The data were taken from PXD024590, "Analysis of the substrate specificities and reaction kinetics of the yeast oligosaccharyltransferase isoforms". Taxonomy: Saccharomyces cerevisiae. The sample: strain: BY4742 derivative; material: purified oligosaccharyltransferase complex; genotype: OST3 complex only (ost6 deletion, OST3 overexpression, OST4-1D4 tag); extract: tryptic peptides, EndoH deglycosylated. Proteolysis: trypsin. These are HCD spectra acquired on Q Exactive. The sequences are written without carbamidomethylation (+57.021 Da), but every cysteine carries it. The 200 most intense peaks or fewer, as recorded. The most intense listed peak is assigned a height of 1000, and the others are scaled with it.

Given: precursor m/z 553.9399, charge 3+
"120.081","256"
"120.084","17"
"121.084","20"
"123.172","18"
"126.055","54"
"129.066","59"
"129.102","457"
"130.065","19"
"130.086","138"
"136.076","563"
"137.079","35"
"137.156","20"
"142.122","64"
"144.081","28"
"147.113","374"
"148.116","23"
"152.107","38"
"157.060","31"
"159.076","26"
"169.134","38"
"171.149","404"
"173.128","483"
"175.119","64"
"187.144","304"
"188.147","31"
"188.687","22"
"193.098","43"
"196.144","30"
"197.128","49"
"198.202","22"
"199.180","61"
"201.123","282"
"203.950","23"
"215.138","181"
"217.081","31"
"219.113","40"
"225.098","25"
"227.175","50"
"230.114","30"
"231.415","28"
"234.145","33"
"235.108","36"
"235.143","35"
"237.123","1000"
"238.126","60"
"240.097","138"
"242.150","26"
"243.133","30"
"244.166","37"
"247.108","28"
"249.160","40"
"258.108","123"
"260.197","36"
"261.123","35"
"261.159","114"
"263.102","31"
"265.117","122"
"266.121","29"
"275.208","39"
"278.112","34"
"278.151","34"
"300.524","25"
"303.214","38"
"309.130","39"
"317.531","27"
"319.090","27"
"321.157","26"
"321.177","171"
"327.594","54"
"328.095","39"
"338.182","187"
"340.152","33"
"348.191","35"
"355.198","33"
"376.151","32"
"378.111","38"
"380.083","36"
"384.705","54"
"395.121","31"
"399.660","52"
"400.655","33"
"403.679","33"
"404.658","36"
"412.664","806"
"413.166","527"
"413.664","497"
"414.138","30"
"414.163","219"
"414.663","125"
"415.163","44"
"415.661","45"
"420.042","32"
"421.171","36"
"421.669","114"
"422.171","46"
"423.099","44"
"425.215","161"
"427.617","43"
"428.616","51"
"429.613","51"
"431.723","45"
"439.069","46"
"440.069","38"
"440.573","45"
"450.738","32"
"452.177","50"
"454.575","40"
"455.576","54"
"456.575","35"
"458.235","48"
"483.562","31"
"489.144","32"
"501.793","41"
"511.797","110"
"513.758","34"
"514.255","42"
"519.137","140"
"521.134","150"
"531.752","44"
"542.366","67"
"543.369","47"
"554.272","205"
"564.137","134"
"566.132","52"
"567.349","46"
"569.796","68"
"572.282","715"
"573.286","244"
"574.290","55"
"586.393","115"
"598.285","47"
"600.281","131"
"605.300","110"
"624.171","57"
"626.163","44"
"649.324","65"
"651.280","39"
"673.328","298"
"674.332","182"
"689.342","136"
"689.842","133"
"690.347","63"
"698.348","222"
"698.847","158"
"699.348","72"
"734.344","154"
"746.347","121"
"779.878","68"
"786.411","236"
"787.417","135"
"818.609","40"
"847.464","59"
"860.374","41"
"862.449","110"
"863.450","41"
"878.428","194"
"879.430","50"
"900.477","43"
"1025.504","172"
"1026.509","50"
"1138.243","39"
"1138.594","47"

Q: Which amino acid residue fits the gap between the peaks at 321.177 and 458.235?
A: The gap equals 137.058 and corresponds to histidine (H), which has a residue mass of 137.059.

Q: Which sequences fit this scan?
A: TYEQLYKEFHSSK
Posterior probability: 99%

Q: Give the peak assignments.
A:
120.081,imm F
121.084,imm F iso1
129.102,y1-H2O
130.086,y1-NH3
136.076,imm Y
137.079,imm Y iso1
147.113,y1
148.116,y1 iso1
234.145,y2
237.123,a2
238.126,a2 iso1
247.108,b2-H2O
265.117,b2
266.121,b2 iso1
321.177,y3
376.151,b3-H2O
421.171,internal YEQ
431.723,y7++
458.235,y4
569.796,y9++
605.300,y5
689.342,y11-H2O++
689.842,y11-H2O++ iso1
690.347,y11-H2O++ iso2
698.348,y11++
698.847,y11++ iso1
699.348,y11++ iso2
734.344,y6
779.878,y12++
862.449,y7
863.450,y7 iso1
1025.504,y8
1026.509,y8 iso1
1138.594,y9

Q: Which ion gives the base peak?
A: The ion at m/z 237.123 is a2, corresponding to the first 2 residues (TY), charge 1+, minus CO.

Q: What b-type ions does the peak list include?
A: b2.

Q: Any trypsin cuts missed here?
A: The enzyme failed to cut after K7, giving a count of 1.

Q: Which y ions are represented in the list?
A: y1, y2, y3, y4, y5, y6, y7, y8, y9, y11 and y12.